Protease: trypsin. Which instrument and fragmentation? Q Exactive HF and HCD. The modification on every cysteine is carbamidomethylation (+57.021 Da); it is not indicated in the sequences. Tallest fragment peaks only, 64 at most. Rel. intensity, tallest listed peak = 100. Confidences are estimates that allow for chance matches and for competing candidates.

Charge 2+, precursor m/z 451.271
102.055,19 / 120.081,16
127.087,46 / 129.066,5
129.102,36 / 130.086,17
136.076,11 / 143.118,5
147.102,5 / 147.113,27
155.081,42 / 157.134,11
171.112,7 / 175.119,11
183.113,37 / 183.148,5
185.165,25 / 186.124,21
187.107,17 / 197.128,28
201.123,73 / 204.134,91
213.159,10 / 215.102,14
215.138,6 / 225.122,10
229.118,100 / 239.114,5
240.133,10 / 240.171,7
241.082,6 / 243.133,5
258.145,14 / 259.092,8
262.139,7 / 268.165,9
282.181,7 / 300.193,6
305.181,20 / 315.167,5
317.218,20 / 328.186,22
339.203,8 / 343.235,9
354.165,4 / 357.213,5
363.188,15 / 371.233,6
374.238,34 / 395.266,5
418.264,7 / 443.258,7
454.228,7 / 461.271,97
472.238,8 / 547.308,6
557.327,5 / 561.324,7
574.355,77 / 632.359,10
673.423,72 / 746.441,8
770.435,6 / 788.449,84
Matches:
1. IDVLSGLGK	99%
Mods: none; Calculated mass: 900.5280 Da; Share of listed intensity explained: 68%; Bonds covered: 8 of 8; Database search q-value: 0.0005; Neutral mass: 900.527 Da; Residues the ladder does not order: none
Interpreted peaks:
- 129.102: y1-H2O
- 130.086: y1-NH3
- 143.118: internal GL-CO
- 147.113: y1
- 171.112: internal GL
- 185.165: internal VL-CO
- 186.124: y2-H2O
- 187.107: y2-NH3
- 201.123: a2
- 204.134: y2
- 213.159: internal VL
- 215.102: internal DV
- 229.118: b2
- 240.133: internal LSG-H2O
- 258.145: internal LSG
- 300.193: a3
- 315.167: internal SGLG
- 317.218: y3
- 328.186: b3
- 357.213: y4-NH3
- 374.238: y4
- 443.258: y5-H2O
- 461.271: y5
- 557.327: y6-NH3
- 574.355: y6
- 673.423: y7
- 770.435: y8-H2O
- 788.449: y8
Probable second peptide in the scan: GPLAVVTDK, charge 2, m/z 450.26; its peaks: b2 155.081, y2 262.139, b3 268.165, b4 339.203, y3 363.188, y5 561.324, y6 632.359